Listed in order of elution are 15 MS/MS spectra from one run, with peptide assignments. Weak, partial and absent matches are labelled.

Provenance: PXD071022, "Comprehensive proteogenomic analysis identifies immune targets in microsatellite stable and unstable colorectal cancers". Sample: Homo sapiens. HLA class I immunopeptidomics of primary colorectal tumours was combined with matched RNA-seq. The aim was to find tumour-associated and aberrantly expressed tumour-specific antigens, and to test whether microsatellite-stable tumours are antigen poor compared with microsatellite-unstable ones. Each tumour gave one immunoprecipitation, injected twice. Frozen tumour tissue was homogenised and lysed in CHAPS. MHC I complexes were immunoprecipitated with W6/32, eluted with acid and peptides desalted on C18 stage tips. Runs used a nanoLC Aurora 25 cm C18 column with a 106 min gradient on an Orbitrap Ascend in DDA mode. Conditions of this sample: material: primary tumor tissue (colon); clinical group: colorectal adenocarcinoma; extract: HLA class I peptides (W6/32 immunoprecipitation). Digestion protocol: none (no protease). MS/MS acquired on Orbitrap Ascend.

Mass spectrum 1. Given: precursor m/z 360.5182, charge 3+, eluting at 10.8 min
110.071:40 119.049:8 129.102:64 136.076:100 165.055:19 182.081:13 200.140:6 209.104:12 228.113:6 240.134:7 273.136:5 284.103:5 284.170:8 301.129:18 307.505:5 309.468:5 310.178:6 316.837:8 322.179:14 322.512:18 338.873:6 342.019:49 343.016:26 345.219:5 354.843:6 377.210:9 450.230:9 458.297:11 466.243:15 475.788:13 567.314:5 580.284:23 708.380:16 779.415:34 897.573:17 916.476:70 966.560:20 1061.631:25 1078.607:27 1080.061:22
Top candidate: YHAKNGRAY
Chance of being right: 99%
Also possible: none in contention
Peak labels:
182.081	y1
466.243	y4
580.284	y5
708.380	y6
779.415	y7
916.476	y8
301.129	b2
450.230	y8-NH3 2+
273.136	a2
354.843	precursor-NH3 3+
200.140	internal AK
209.104	internal HA
110.071	H immonium
136.076	Y immonium

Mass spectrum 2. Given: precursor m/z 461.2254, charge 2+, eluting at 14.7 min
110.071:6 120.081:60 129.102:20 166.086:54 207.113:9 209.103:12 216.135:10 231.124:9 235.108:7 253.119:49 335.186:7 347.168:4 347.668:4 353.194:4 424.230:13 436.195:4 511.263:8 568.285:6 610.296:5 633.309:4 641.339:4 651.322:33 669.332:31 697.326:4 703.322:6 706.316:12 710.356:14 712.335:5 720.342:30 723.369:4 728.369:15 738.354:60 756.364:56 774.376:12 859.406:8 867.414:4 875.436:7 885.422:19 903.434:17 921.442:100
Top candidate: SKHASGTSF
Chance of being right: 99%
Also possible: none in contention
Peak labels:
166.086	y1
253.119	y2
706.316	y7
216.135	b2
353.194	b3
424.230	b4
511.263	b5
568.285	b6
669.332	b7
756.364	b8
235.108	y2-H2O
335.186	b3-H2O
651.322	b7-H2O
738.354	b8-H2O
641.339	a7
728.369	a8
921.442	precursor
209.103	internal HA
110.071	H immonium
120.081	F immonium

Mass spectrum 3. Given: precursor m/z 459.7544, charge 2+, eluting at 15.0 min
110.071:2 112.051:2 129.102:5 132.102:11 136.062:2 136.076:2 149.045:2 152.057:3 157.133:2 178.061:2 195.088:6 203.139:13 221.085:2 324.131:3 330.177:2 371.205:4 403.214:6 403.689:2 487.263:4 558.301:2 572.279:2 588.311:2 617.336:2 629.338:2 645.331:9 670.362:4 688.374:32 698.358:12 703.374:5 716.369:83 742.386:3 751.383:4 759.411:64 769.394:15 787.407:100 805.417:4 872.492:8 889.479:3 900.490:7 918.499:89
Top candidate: SKRDTGAAL
Chance of being right: 99%
Also possible: none in contention
Peak labels:
132.102	y1
203.139	y2
703.374	y7
487.263	b4
588.311	b5
645.331	b6
716.369	b7
787.407	b8
698.358	b7-H2O
769.394	b8-H2O
617.336	a6
688.374	a7
759.411	a8
918.499	precursor

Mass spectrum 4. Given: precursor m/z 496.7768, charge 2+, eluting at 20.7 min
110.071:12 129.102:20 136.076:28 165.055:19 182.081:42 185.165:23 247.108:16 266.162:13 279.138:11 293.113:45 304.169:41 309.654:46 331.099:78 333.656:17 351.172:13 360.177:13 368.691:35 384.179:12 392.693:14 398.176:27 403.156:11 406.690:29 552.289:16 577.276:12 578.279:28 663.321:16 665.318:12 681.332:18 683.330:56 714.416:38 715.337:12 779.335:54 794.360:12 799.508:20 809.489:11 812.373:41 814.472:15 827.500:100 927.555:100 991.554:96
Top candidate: KKAVTDAIM(+15.99)
Chance of being right: 90%
Also possible: none in contention
Peak labels:
279.138	y2
665.318	y6
714.416	b7
827.500	b8
809.489	b8-H2O
799.508	a8

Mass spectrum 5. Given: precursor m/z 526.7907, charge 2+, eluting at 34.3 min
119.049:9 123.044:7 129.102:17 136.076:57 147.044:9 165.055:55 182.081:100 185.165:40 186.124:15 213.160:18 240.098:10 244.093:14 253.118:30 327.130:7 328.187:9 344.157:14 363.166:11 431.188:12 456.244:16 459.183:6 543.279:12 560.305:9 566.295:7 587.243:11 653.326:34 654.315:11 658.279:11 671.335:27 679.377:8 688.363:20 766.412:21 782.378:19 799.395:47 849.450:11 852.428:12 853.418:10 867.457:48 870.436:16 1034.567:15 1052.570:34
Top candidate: GKTSLVERY
Chance of being right: 99%
Also possible: none in contention
Peak labels:
182.081	y1
566.295	y4
679.377	y5
766.412	y6
867.457	y7
186.124	b2
849.450	y7-H2O
1052.570	precursor
136.076	Y immonium
Probably co-isolated: IVDQSQQAY/2 at m/z 526.26, with b2 213.160, y2 253.118, b3 328.187, b4 456.244, b5 543.279, b6 671.335, b7 799.395, b8 870.436

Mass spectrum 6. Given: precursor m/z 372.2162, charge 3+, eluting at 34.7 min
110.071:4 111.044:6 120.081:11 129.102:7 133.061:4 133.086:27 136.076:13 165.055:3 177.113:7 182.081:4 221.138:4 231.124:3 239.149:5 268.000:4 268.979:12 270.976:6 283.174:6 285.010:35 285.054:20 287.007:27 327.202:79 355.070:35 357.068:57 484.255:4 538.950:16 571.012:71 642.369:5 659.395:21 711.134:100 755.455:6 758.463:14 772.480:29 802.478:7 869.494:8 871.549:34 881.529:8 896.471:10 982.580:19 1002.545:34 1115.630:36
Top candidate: DQVIRQRSL
Chance of being right: 60%
Also possible: QDVLRRTVQ, 30%
Peak labels (first sequence):
659.395	y5
772.480	y6
871.549	y7
642.369	y5-NH3
755.455	y6-NH3
982.580	y8-NH3

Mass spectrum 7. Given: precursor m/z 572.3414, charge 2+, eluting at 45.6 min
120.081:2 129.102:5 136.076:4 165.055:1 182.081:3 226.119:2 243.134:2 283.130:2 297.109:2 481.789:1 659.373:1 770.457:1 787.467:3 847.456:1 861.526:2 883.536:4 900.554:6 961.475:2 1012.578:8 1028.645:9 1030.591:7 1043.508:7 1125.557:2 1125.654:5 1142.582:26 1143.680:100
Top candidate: DKLKREIEL
Chance of being right: 99%
Also possible: none in contention
Peak labels:
659.373	y5
787.467	y6
900.554	y7
1028.645	y8
770.457	b6
883.536	b7
1012.578	b8
243.134	y2-H2O
226.119	b2-H2O
1143.680	precursor

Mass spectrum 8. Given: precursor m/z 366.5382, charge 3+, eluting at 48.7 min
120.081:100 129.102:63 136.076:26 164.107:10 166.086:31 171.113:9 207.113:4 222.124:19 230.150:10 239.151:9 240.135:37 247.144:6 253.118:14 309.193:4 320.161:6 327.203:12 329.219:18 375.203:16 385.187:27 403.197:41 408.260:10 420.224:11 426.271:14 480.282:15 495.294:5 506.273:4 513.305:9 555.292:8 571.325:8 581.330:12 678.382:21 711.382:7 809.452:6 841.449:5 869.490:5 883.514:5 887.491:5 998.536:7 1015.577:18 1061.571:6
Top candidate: QKYPTKVSF
Chance of being right: 99%
Also possible: none in contention
Peak labels:
166.086	y1
253.118	y2
480.282	y4
581.330	y5
678.382	y6
841.449	y7
420.224	b3
239.151	b2-H2O
240.135	b2-NH3
120.081	b2-H2O 2+
403.197	b3-NH3
230.150	internal TK
309.193	internal PTK-H2O
327.203	internal PTK
329.219	internal TKV
426.271	internal PTKV
513.305	internal PTKVS
136.076	Y immonium

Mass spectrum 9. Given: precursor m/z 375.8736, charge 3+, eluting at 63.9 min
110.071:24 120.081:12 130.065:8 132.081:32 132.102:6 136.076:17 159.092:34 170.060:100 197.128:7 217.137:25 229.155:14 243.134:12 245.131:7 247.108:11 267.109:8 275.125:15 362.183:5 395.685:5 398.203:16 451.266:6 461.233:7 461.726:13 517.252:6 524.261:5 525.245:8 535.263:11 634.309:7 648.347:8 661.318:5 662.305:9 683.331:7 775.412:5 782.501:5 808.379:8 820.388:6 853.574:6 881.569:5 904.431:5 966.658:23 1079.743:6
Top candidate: FKDLGNLRY
Chance of being right: 50%
Also possible: WSILHTQGAL, 10%; other, 40%
Peak labels (first sequence):
451.266	y3
120.081	F immonium
136.076	Y immonium

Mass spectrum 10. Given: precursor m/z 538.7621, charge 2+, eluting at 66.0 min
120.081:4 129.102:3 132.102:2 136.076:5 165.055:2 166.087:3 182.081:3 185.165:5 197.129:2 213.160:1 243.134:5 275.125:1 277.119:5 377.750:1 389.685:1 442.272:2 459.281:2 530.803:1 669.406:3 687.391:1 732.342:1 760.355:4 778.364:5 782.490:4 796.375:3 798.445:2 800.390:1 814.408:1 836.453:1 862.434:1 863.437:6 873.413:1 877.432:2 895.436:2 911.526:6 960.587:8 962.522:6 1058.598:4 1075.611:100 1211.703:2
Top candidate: HHFSLSSVY
Chance of being right: 90%
Also possible: none in contention
Peak labels:
182.081	y1
275.125	b2
796.375	b7
895.436	b8
778.364	b7-H2O
389.685	b7-H2O 2+
877.432	b8-H2O
120.081	F immonium
136.076	Y immonium

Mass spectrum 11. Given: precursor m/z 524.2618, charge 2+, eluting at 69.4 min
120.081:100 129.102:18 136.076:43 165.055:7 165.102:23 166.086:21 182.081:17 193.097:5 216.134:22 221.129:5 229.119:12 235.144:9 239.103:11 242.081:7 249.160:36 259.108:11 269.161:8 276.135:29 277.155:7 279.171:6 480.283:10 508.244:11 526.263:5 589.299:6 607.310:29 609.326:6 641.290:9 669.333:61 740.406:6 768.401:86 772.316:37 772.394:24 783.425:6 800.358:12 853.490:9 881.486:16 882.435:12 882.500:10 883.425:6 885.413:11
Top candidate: FQYEGKIY
Chance of being right: 75%
Also possible: FQYESKVF, 15%
Peak labels (first sequence):
182.081	y1
480.283	y4
609.326	y5
772.394	y6
276.135	b2
277.155	y2-H2O
882.435	y7-H2O
883.425	y7-NH3
259.108	b2-NH3
120.081	F immonium
136.076	Y immonium

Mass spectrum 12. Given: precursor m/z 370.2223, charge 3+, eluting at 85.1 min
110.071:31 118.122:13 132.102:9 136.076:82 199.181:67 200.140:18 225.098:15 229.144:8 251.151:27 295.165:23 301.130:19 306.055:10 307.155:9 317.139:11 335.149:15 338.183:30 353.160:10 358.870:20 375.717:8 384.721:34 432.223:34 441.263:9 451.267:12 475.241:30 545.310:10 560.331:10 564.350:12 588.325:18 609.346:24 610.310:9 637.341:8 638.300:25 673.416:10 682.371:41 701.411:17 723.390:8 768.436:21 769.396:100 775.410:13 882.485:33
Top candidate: ILLSHLHYL
Chance of being right: 99%
Also possible: none in contention
Peak labels:
132.102	y1
295.165	y2
432.223	y3
545.310	y4
682.371	y5
769.396	y6
882.485	y7
564.350	b5
199.181	a2
225.098	internal SH
251.151	internal HL
301.130	internal HY
338.183	internal LSH
451.267	internal LLSH
475.241	internal SHLH
110.071	H immonium
136.076	Y immonium

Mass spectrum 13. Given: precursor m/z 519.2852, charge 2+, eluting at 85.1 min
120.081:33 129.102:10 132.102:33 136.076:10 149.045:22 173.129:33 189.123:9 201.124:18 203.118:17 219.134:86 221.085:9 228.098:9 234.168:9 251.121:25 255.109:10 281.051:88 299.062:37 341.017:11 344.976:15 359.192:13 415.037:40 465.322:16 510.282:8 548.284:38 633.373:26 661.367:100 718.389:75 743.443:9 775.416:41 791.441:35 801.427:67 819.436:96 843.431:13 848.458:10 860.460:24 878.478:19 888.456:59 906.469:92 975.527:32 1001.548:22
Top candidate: DRYLLGTSL
Chance of being right: 99%
Also possible: none in contention
Peak labels:
132.102	y1
219.134	y2
548.284	b4
661.367	b5
718.389	b6
819.436	b7
906.469	b8
201.124	y2-H2O
359.192	y4-H2O
255.109	b2-NH3
801.427	b7-H2O
888.456	b8-H2O
633.373	a5
791.441	a7
878.478	a8
510.282	precursor-H2O 2+
136.076	Y immonium

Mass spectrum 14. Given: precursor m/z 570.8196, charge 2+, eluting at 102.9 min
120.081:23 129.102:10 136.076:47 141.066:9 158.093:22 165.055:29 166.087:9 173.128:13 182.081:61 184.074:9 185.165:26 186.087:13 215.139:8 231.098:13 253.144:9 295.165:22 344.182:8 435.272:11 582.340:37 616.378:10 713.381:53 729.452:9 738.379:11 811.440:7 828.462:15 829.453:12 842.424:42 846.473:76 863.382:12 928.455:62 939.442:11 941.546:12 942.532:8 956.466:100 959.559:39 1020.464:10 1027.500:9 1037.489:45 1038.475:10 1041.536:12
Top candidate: FKNILTEIY
Chance of being right: 65%
Also possible: KLKVM(+15.99)TELY, 20%
Peak labels (first sequence):
182.081	y1
295.165	y2
616.378	b5
846.473	b7
959.559	b8
828.462	b7-H2O
829.453	b7-NH3
941.546	b8-H2O
942.532	b8-NH3
344.182	internal LTE
120.081	F immonium
136.076	Y immonium
Probably co-isolated: NANEMFRIF/2 at m/z 571.28, with y1 166.087, b2 186.087, y3 435.272, y4 582.340, y5 713.381, y6 842.424, b7 863.382, y7 956.466, y8 1027.500

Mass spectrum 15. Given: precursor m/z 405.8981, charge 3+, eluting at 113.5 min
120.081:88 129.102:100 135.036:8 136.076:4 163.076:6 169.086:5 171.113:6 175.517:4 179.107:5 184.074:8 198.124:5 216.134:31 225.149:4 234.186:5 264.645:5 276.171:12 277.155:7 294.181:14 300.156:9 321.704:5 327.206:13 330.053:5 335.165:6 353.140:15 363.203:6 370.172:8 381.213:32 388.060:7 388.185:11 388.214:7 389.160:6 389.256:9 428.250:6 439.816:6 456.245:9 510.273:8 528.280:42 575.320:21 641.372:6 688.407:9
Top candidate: FKIGELFSKF
Chance of being right: 99%
Also possible: none in contention
Peak labels:
294.181	y2
381.213	y3
528.280	y4
264.645	y4 2+
641.372	y5
276.171	b2
389.256	b3
575.320	b5
688.407	b6
277.155	y2-NH3
363.203	y3-H2O
510.273	y4-H2O
171.113	internal IG
198.124	internal SK-H2O
216.134	internal SK
300.156	internal IGE
428.250	internal KIGE
120.081	F immonium